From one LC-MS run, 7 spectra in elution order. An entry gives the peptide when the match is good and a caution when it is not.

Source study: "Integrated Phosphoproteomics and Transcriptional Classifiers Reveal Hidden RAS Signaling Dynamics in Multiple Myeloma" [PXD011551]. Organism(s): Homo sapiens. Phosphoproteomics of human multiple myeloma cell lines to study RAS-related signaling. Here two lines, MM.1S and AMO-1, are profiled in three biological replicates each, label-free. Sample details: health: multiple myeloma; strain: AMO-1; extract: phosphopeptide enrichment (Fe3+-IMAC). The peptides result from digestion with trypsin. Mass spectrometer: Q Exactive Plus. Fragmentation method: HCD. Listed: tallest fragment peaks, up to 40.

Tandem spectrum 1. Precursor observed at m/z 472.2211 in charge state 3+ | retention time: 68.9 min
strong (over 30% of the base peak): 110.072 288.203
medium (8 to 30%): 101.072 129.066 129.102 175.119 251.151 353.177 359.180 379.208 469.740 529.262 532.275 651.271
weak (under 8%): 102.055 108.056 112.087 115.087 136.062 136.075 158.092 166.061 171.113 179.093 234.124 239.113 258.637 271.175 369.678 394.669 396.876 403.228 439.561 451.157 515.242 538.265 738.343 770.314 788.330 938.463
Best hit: GALHTVS(+79.97)HEDIR
Assignment confidence: 0.98
Modifications: phosphorylation on S7 | Elemental formula: C56H92N19O22P
Fragment assignments: 101.072 [a2]; 102.055 [imm E]; 110.072 [imm H]; 112.087 [imm R-NH3]; 129.066 [b2]; 158.092 [y1-NH3]; 175.119 [y1]; 239.113 [internal-HT]; 251.151 [internal-LH]; 271.175 [y2-NH3]; 288.203 [y2]; 369.678 [y6-H3PO4^2+]; 379.208 [b4]; 403.228 [y3]; 439.561 [precursor-H3PO4^3+]; 469.740 [y8-H3PO4^2+]; 515.242 [y4-NH3]; 532.275 [y4]; 538.265 [y9-H3PO4^2+]; 938.463 [y8-H3PO4]

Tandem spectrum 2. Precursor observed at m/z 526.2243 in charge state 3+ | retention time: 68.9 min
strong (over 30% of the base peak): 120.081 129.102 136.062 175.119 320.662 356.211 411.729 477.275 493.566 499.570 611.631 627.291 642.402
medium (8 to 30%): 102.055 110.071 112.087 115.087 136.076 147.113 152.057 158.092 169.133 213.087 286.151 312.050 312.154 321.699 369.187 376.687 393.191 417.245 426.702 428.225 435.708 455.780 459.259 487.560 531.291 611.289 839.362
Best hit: ERERS(+79.97)PDSFSMR
Assignment confidence: 0.99
Modifications: phosphorylation on S5 | Elemental formula: C60H98N21O25PS | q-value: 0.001
Fragment assignments: 102.055 [a1]; 112.087 [imm R-NH3]; 120.081 [imm F]; 158.092 [y1-NH3]; 175.119 [y1]; 286.151 [b2]; 320.662 [b5-H3PO4^2+]; 369.187 [b6-H3PO4^2+]; 393.191 [y3]; 426.702 [b7-H3PO4^2+]; 493.566 [precursor-H3PO4^3+]; 627.291 [y5]

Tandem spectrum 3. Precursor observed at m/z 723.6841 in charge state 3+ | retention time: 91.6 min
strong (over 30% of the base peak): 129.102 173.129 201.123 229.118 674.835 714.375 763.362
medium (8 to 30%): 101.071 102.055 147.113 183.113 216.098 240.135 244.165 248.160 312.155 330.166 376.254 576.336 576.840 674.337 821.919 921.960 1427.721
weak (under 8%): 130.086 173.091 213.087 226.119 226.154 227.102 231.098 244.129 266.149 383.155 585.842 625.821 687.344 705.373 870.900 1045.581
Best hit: VETVSQPSES(+79.97)PKDTIDKTK
Assignment confidence: 0.75
Competing matches: VETVSQPS(+79.97)ESPKDTIDKTK (0.15)
Positional isomers that this scan does not fully resolve.
Fragment assignments (top candidate): 101.071 [imm Q]; 102.055 [imm E]; 129.102 [y1-H2O]; 130.086 [y1-NH3]; 147.113 [y1]; 201.123 [a2]; 213.087 [internal-ET-H2O]; 216.098 [internal-SQ]; 226.119 [internal-QP]; 226.154 [internal-PK]; 229.118 [b2]; 231.098 [internal-ET]; 244.129 [internal-KD]; 248.160 [y2]; 312.155 [b3-H2O]; 330.166 [b3]; 376.254 [y3]; 714.375 [y13-H3PO4^2+]; 763.362 [y13^2+]; 821.919 [y15-H3PO4^2+]; 870.900 [y15^2+]; 1045.581 [y9]; 1427.721 [y13-H3PO4]

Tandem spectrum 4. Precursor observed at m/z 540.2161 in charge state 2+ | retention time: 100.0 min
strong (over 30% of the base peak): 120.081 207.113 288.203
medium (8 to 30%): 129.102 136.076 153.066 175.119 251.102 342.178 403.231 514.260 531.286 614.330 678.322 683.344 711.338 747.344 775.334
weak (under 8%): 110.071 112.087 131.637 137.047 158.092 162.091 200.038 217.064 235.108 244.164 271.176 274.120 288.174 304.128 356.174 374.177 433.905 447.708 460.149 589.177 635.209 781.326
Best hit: SFS(+79.97)M(+15.99)QDLR
Assignment confidence: 0.99
Modifications: phosphorylation on S3 and oxidation on M4 | Elemental formula: C41H67N12O18PS | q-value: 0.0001
Fragment assignments: 112.087 [imm R-NH3]; 120.081 [imm F]; 158.092 [y1-NH3]; 175.119 [y1]; 207.113 [a2]; 235.108 [b2]; 271.176 [y2-NH3]; 288.203 [y2]; 304.128 [b3-H3PO4]; 374.177 [y6-H3PO4^2+]; 403.231 [y3]; 447.708 [y7-H3PO4^2+]; 514.260 [y4-NH3]; 531.286 [y4]; 614.330 [y5-CH4SO]; 678.322 [y5]; 747.344 [y6-H3PO4]; 781.326 [y6-CH4SO]

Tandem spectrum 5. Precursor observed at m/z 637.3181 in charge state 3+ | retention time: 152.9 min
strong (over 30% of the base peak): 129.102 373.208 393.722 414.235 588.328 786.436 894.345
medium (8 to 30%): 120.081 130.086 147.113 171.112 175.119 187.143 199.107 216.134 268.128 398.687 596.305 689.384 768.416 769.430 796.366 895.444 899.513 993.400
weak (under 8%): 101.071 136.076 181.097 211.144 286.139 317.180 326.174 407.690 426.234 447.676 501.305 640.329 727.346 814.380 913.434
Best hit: TPLSQS(+79.97)MSVLPTSKPEK
Assignment confidence: 0.40
Competing matches: TPLS(+79.97)QSMSVLPTSKPEK (0.25); T(+79.97)PLSQSMSVLPTSKPEK (0.20); TPLSQSMS(+79.97)VLPTSKPEK (0.10)
Positional isomers that this scan does not fully resolve.
Fragment assignments (top candidate): 101.071 [imm Q]; 129.102 [y1-H2O]; 130.086 [y1-NH3]; 147.113 [y1]; 171.112 [a2]; 181.097 [b2-H2O]; 199.107 [b2]; 211.144 [internal-PL]; 216.134 [internal-SK]; 268.128 [internal-PTS-H2O]; 286.139 [internal-PTS]; 317.180 [internal-TSK]; 373.208 [y3]; 393.722 [y7^2+]; 414.235 [internal-PTSK]; 426.234 [internal-PLSQ]; 501.305 [y4]; 588.328 [y5]; 596.305 [b6-H3PO4]; 640.329 [internal-PTSKPE]; 689.384 [y6]; 727.346 [b7-H3PO4]; 768.416 [y7-H2O]; 786.436 [y7]; 814.380 [b8-H3PO4]; 894.345 [b8-H2O]; 899.513 [y8]

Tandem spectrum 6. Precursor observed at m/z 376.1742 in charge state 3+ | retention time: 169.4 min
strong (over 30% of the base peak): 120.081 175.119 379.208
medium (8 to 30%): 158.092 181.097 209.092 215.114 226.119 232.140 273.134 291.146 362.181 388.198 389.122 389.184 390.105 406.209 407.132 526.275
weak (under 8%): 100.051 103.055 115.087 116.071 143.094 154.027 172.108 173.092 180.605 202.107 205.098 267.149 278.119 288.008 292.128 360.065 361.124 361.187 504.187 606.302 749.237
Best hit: QPT(+79.97)PPFFGR
Assignment confidence: 0.99
Modifications: phosphorylation on T3 | Elemental formula: C50H72N13O15P | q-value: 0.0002
Fragment assignments: 120.081 [imm F]; 158.092 [y1-NH3]; 175.119 [y1]; 205.098 [internal-FG]; 209.092 [b2-NH3]; 215.114 [y2-NH3]; 226.119 [b2]; 232.140 [y2]; 362.181 [y3-NH3]; 379.208 [y3]; 389.122 [b3-H2O]; 390.105 [b3-NH3]; 406.209 [b4-H3PO4]; 407.132 [b3]; 504.187 [b4]; 526.275 [y4]; 606.302 [y5-NH3]

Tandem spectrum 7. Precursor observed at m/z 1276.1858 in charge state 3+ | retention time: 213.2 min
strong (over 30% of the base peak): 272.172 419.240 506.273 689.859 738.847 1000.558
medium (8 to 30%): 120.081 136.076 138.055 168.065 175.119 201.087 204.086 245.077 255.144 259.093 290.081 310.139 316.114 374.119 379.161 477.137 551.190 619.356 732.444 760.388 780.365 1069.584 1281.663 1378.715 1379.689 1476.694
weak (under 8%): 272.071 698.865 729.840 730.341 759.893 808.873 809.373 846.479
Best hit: AEDEEC(+57.02)ENDGVGGNLLC(+57.02)SYGT(+79.97)PPDS(+79.97)PGNLLSFPR
Assignment confidence: 0.55
Competing matches: AEDEEC(+57.02)ENDGVGGNLLC(+57.02)S(+79.97)YGTPPDS(+79.97)PGNLLSFPR (0.20); AEDEEC(+57.02)ENDGVGGNLLC(+57.02)SY(+79.97)GTPPDS(+79.97)PGNLLSFPR (0.15)
Positional isomers that this scan does not fully resolve.
Fragment assignments (top candidate): 120.081 [imm F]; 136.076 [imm Y]; 175.119 [y1]; 201.087 [b2]; 245.077 [internal-ED]; 255.144 [y2-NH3]; 259.093 [internal-EE]; 272.071 [internal-EC(+57.02)-H2O]; 272.172 [y2]; 290.081 [internal-EC(+57.02)]; 310.139 [internal-PPD]; 316.114 [b3]; 374.119 [internal-EDE]; 419.240 [y3]; 477.137 [internal-PPDS(+79.97)]; 506.273 [y4]; 619.356 [y5]; 689.859 [y13-H3PO4^2+]; 729.840 [y13-H2O^2+]; 730.341 [y13-NH3^2+]; 732.444 [y6]; 738.847 [y13^2+]; 780.365 [y14-H3PO4^2+]; 808.873 [y15-H3PO4^2+]; 809.373 [y15-H3PO4^2+ isotope]; 846.479 [y7]; 1000.558 [y9]; 1069.584 [y10-H3PO4]; 1281.663 [y12-H3PO4]; 1378.715 [y13-H3PO4]; 1476.694 [y13]